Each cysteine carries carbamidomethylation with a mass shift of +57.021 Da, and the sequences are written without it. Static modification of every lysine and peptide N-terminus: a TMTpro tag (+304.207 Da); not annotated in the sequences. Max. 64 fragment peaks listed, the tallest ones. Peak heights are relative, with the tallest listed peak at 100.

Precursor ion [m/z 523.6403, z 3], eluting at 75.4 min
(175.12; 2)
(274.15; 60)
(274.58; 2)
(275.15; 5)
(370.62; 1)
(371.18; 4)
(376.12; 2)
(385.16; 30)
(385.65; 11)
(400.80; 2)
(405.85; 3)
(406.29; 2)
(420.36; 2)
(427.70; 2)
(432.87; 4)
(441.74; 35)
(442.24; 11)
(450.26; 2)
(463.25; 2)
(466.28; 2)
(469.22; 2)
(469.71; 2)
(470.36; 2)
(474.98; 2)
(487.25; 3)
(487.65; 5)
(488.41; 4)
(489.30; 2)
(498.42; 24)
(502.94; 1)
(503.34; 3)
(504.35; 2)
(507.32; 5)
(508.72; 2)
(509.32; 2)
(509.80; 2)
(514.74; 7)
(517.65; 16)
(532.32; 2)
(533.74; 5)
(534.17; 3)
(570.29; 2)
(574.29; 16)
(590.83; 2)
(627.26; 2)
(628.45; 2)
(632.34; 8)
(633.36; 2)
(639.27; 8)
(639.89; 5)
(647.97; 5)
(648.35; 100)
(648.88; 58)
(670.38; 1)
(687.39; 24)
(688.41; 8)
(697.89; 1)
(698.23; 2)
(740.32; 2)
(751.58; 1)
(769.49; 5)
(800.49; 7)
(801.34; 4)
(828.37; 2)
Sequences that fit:
#1 LVDHLLANDVR | confident
Calculated monoisotopic mass: 1567.9007 Da
Mass error: -1.0 ppm
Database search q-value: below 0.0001
Taxon: Streptomyces formicae
Precursor neutral mass: 1567.899 Da
Order not fixed by the main ion series: L1-D3, N8-D9, V10-R11
Matched peaks: 274.15 = y2, 371.18 = y3-H2O, 385.65 = b4++, 400.80 = y7++, 441.74 = b5++, 469.22 = y8++, 498.42 = b6++, 503.34 = y4, 517.65 = parent-H2O+++, 574.29 = y5, 632.34 = b3, 633.36 = b3 M+1, 639.27 = b9-H2O++, 648.35 = b9++, 687.39 = y6, 688.41 = y6 M+1, 769.49 = b4, 800.49 = y7, 801.34 = y7 M+1

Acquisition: The biological source of the sample is Streptomyces formicae. The sample: material: whole-cell biomass; medium: SFM agar; time: 5 days growth. enzyme=trypsin. The mass spectrometer used was Orbitrap Eclipse, with CID as the fragmentation method. Fragments were measured at unit resolution, so match them within 0.5 m/z.